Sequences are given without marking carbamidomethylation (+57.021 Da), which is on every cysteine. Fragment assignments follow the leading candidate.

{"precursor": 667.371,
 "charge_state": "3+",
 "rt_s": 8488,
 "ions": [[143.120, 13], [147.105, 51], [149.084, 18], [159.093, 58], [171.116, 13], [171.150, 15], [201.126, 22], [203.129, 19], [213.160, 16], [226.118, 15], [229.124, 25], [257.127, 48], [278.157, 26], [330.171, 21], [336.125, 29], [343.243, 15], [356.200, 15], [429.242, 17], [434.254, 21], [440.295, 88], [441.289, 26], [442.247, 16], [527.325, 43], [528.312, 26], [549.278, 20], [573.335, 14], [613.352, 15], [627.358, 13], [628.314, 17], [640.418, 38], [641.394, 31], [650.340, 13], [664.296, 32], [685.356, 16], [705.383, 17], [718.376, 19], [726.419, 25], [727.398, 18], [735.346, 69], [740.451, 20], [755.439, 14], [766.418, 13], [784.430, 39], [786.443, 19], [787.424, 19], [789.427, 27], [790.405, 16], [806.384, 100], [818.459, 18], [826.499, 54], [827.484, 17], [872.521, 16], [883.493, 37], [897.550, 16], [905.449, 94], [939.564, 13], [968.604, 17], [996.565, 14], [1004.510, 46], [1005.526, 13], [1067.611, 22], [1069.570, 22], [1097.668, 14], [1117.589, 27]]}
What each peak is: y8 (806.384), y9 (905.449), y7 (735.346), b3 (257.127), y10 (1004.510), b8 (784.430), b9 (883.493), y6 (664.296), y11 (1117.589), y2 (278.157), y4 (434.254), int(TDI) (330.171), y5 (549.278), int(VTDI) (429.242), b7 (685.356), b4 (356.200), b10 (996.565), b8-H2O (766.418)
Putative peptide: GAQVTDIVVLVVAADDGVMK (confident)
Modifications: none | Elemental formula: C87H150N22O29S | Explained intensity: 38% | Bond coverage: 13 of 19 | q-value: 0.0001 | Species: Homo sapiens | Residues the ladder does not order: G1-Q3, T5-I7, G17-V18, M19-K20

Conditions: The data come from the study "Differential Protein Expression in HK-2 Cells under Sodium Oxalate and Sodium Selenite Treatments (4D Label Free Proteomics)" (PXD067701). Sample: Homo sapiens. Experimental condition: strain: HK-2; material: cells; treatment: sodium oxalate. Enzymatic digestion was performed using trypsin. Fragmentation: HCD; instrument: Q Exactive.